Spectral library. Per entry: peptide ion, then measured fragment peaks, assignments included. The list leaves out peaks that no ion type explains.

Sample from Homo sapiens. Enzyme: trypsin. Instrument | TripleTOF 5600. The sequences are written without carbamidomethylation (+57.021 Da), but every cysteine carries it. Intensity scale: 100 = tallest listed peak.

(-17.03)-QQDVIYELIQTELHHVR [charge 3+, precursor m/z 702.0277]
84.043 20 a1
240.097 43 b2
274.186 18 y2
293.110 39 internal YE
355.124 100 b3
406.194 52 internal IYE
454.190 46 b4
687.879 22 y11 2+
769.404 53 y12 2+
825.950 54 y13 2+
859.383 13 b7
891.479 56 y7
1019.537 76 y8
1132.620 35 y9
How sure: secure, 99%